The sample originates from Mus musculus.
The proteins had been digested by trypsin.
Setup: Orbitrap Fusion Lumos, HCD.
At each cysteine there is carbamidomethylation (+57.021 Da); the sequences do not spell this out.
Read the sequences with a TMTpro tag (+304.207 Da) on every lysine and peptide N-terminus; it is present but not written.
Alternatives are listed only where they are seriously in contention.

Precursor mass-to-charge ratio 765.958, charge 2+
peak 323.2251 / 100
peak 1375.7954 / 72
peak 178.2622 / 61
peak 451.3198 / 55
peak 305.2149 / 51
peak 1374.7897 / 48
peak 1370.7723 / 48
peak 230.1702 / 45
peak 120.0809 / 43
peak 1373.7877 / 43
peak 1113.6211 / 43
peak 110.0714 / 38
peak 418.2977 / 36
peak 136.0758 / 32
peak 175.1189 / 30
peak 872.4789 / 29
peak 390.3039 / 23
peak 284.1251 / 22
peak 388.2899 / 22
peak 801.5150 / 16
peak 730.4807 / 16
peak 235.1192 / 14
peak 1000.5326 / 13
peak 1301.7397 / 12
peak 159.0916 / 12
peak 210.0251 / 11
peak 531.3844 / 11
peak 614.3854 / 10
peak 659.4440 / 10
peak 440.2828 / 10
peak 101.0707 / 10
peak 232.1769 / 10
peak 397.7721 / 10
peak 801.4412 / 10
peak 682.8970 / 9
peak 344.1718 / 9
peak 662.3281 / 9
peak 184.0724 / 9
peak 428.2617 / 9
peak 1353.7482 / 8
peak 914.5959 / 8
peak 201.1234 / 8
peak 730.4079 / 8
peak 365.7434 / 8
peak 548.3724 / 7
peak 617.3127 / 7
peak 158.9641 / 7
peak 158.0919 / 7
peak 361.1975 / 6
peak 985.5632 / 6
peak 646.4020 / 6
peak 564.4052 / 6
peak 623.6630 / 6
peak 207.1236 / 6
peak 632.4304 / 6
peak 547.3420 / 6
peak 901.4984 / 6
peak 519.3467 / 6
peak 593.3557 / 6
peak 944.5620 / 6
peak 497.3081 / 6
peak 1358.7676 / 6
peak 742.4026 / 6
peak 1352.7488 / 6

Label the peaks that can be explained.
- 101.0707: Q immonium
- 158.0919: y1-NH3+
- 159.0916: W immonium
- 175.1189: y1+
- 305.2149: intact tag
- 344.1718: y2-NH3+
- 361.1975: y2+
- 390.3039: a1+
- 418.2977: b1+
- 531.3844: b2+
- 617.3127: y4+
- 659.4440: b3+
- 730.4079: y5+
- 730.4807: b4+
- 801.4412: y6+
- 801.5150: b5+
- 872.4789: y7+
- 914.5959: b6+
- 1000.5326: y8+
- 1113.6211: y9+

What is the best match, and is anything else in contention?
LLQAAIQQWR
Reliability: almost certain, 99%

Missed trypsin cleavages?
None.

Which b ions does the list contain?
b1, b2, b3, b4, b5 and b6.

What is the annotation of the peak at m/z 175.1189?
The ion observed at m/z 175.1189 is y1+. It represents the last residue (R), charge 1+.

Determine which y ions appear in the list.
y1, y2, y4, y5, y6, y7, y8 and y9.